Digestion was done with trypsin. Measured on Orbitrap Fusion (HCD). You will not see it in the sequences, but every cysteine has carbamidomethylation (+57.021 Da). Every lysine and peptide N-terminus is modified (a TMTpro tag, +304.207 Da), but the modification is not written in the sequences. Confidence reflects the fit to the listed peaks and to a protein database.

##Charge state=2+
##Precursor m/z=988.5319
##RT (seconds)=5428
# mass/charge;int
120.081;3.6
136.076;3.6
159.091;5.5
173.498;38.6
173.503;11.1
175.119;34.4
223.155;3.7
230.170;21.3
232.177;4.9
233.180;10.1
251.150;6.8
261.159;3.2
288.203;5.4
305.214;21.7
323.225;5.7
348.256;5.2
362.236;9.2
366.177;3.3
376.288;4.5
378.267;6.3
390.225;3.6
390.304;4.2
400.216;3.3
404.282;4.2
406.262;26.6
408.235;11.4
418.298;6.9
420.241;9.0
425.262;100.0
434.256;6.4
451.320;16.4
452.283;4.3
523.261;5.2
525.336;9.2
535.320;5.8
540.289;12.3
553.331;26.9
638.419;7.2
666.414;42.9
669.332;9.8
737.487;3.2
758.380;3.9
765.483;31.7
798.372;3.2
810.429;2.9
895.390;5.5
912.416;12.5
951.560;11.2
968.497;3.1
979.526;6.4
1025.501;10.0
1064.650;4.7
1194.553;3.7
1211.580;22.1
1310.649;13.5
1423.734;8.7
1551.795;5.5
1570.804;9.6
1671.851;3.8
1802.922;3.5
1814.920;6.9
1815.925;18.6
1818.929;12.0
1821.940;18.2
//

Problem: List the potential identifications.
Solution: TFLVWINEEDHLR (0.99)

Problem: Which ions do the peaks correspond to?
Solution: 120.081 [F immonium] | 159.091 [W immonium] | 175.119 [y(1)] | 223.155 [internal HL-CO] | 251.150 [internal HL] | 261.159 [internal FL] | 288.203 [y(2)] | 305.214 [intact tag] | 366.177 [internal DHL] | 378.267 [a(1)] | 406.262 [b(1)] | 408.235 [y(3)-NH3] | 425.262 [y(3)] | 523.261 [y(4)-NH3] | 525.336 [a(2)] | 535.320 [b(2)-H2O] | 540.289 [y(4)] | 553.331 [b(2)] | 638.419 [a(3)] | 666.414 [b(3)] | 669.332 [y(5)] | 737.487 [a(4)] | 765.483 [b(4)] | 798.372 [y(6)] | 895.390 [y(7)-NH3] | 912.416 [y(7)] | 951.560 [b(5)] | 979.526 [parent-H2O^2] | 1025.501 [y(8)] | 1064.650 [b(6)] | 1194.553 [y(9)-NH3] | 1211.580 [y(9)] | 1310.649 [y(10)] | 1423.734 [y(11)] | 1551.795 [b(10)] | 1570.804 [y(12)]